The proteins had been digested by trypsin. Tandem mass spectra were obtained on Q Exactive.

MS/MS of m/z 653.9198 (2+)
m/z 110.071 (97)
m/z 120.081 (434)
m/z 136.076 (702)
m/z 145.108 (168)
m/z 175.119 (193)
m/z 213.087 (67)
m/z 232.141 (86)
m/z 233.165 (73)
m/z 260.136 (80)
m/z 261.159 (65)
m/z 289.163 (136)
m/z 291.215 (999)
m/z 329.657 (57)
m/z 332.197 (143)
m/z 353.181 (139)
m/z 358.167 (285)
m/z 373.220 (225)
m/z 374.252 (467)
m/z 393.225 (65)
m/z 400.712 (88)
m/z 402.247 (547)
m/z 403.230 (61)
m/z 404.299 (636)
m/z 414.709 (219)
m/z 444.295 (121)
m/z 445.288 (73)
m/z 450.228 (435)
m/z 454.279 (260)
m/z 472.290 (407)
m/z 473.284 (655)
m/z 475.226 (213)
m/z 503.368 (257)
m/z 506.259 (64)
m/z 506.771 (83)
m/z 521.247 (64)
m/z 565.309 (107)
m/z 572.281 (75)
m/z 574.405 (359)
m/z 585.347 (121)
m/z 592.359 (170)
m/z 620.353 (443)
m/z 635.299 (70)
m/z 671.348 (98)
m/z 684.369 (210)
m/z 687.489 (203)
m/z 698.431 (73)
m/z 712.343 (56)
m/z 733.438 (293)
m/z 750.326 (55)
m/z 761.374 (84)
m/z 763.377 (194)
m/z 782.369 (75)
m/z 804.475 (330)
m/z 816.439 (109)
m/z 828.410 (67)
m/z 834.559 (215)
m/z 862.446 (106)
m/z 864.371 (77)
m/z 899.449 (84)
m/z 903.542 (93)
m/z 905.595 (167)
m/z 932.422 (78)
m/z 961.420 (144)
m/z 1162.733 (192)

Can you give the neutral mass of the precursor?
1305.825 Da. Working: subtract the proton mass 1.00728 from the m/z, then multiply by 2.

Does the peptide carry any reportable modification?
Yes, specifically an iTRAQ 4-plex tag on the N-terminus and an iTRAQ 4-plex tag on K10.

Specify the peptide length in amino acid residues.
Its length is 10 residues.

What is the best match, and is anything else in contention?
(itraq4)-SGLAFLAVIK(itraq4)
Probability correct: 0.99

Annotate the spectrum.
291.215 -> y1 | 404.299 -> y2 | 503.368 -> y3 | 574.405 -> y4 | 687.489 -> y5 | 834.559 -> y6 | 905.595 -> y7 | 232.141 -> b1 | 289.163 -> b2 | 402.247 -> b3 | 473.284 -> b4 | 620.353 -> b5 | 733.438 -> b6 | 804.475 -> b7 | 903.542 -> b8 | 374.252 -> a3 | 445.288 -> a4 | 592.359 -> a5 | 233.165 -> internal-FL-CO | 261.159 -> internal-FL | 332.197 -> internal-LAF | 120.081 -> F immonium | 145.108 -> cleaved tag

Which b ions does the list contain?
b1, b2, b3, b4, b5, b6, b7 and b8.